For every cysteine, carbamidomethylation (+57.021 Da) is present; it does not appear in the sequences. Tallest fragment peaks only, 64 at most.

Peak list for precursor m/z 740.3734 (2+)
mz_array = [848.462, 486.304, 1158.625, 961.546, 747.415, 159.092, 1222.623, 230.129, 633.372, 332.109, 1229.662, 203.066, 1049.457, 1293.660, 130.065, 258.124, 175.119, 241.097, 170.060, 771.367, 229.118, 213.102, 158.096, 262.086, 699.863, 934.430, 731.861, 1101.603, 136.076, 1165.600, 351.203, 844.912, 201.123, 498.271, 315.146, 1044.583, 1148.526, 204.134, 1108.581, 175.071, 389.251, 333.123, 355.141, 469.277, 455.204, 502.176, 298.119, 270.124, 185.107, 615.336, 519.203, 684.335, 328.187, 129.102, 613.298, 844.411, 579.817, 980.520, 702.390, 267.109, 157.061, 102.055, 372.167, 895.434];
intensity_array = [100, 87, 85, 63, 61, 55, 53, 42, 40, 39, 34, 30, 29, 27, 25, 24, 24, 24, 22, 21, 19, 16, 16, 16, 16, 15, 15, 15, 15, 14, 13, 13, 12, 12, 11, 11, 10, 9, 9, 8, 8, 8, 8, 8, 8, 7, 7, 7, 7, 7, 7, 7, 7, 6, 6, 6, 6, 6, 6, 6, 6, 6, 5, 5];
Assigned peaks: 175.119 (y_1), 389.251 (y_3), 486.304 (y_4), 633.372 (y_5), 747.415 (y_6), 848.462 (y_7), 961.546 (y_8), 1108.581 (y_9), 1165.600 (y_10), 1222.623 (y_11), 1293.660 (y_12), 258.124 (b_2), 315.146 (b_3), 372.167 (b_4), 519.203 (b_5), 469.277 (y_4-NH3), 1044.583 (y_9-CH4SO), 1101.603 (y_10-CH4SO), 1158.625 (y_11-CH4SO), 1229.662 (y_12-CH4SO), 455.204 (b_5-CH4SO), 230.129 (a_2), 731.861 (parent-NH3^2), 262.086 (internal GGM(+15.99)), 333.123 (internal AGGM(+15.99)), 159.092 (immonium W)
Best match: WAGGM(+15.99)LTNFPTIR
Reliability: 99%
Mods: oxidation on M5 | Mass error: -1.2 ppm | Share of listed intensity explained: 63% | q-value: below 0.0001 | Source protein: Small ribosomal subunit protein uS2 (rpsB, A0A2G9IGJ8) | Organism: Prevotella intermedia | Neutral mass: 1478.732 Da
Likely co-fragmented peptide: SDEVDYSADFFGK [z=2] - 203.066 (b_2), 204.134 (y_2), 332.109 (b_3), 351.203 (y_3), 498.271 (y_4), 613.298 (y_5), 684.335 (y_6), 771.367 (y_7), 934.430 (y_8), 1049.457 (y_9), 1148.526 (y_10)

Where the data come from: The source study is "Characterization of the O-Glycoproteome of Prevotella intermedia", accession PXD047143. The sample was taken from Prevotella intermedia ATCC 25611 = DSM 20706. Sample conditions: strain: ATCC 25611. The digestion used trypsin. The mass spectrometer was Orbitrap Fusion Lumos.